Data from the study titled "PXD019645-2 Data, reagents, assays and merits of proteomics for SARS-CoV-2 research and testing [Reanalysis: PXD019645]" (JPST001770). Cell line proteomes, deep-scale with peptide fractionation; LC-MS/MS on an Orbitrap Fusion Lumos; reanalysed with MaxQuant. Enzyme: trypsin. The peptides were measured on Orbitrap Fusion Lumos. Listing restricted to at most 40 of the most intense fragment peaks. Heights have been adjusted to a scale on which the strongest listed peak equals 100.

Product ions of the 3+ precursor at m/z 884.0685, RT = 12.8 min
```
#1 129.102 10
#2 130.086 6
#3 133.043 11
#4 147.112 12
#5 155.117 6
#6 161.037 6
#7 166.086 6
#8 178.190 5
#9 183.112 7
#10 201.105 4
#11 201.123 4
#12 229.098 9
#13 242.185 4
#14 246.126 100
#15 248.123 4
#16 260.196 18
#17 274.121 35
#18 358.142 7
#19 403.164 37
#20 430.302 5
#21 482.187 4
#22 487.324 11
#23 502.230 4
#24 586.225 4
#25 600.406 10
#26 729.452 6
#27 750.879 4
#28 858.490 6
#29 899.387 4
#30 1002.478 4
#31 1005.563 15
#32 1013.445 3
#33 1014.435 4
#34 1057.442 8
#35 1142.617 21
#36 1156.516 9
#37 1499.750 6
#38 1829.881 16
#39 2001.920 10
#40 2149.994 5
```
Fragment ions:
m/z 147.11: y1
m/z 260.20: y2
m/z 430.30: y4
m/z 487.32: y5
m/z 600.41: y6
m/z 729.45: y7
m/z 858.49: y8
m/z 1005.56: y9
m/z 1142.62: y10
m/z 1499.75: y13
m/z 1829.88: y16
m/z 2001.92: y18
m/z 274.12: b2
m/z 403.16: b3
m/z 502.23: b4
m/z 129.10: y1-H2O
m/z 130.09: y1-NH3
m/z 242.19: y2-H2O
m/z 133.04: a1
m/z 246.13: a2
Top hit: C[+57.0215]IEVM[+15.9949]GDGC[+57.0215]LNNEHFEELGGILK (0.99)
Mods: carbamidomethylation on C1, oxidation on M5 and carbamidomethylation on C9 | Monoisotopic mass: 2649.1873 Da | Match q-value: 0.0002 | Measured neutral mass: 2649.184 Da